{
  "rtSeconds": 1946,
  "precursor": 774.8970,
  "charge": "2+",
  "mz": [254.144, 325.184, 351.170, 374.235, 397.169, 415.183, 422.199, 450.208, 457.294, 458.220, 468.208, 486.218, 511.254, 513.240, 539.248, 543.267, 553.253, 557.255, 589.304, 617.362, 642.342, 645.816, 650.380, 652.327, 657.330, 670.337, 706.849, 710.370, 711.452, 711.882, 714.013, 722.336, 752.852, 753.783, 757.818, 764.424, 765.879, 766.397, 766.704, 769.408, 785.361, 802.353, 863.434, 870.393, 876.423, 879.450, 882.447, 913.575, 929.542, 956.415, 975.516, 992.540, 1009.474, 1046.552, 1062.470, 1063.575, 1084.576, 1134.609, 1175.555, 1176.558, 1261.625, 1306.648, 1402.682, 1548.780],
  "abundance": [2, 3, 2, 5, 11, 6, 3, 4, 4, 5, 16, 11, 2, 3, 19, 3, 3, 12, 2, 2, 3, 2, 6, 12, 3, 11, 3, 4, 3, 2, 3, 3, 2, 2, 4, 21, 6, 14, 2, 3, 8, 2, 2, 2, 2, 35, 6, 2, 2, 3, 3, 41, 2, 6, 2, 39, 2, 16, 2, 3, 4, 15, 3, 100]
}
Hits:
#1 ELGDAALDNYIQVK, 99%
PTMs: none
Molecular formula: C68H109N17O24
Calculated mass: 1547.7831 Da
Intensity explained: 80%
Bond coverage: 11 of 13
Protein match: Aldehyde dehydrogenase (PDIGIT_LOCUS7313, A0A9W4UG39)
Protein positions: 483-496
Taxon: Periconia digitata
Measured neutral mass: 1547.779 Da
Ion assignments: 374.235: y3, 650.380: y5, 764.424: y6, 879.450: y7, 992.540: y8, 1063.575: y9, 1134.609: y10, 1306.648: y12, 710.370: y13(2+), 415.183: b4, 486.218: b5, 557.255: b6, 670.337: b7, 785.361: b8, 1062.470: b10, 1175.555: b11, 1402.682: b13, 975.516: y8-17, 1046.552: y9-17, 397.169: b4-18, 468.208: b5-18, 539.248: b6-18, 652.327: b7-18, 458.220: a5, 642.342: a7, 765.879: p-18(2+), 1548.780: p, 1176.558: b11 iso1

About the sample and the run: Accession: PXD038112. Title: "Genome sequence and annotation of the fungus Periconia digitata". Origin (species): Periconia digitata. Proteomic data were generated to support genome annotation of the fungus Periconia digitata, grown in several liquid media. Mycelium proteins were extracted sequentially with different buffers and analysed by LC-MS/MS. Sample conditions: strain: Y3 (CNCM I-4278); material: mycelium. Enzyme: trypsin. The mass spectrometer was timsTOF Pro.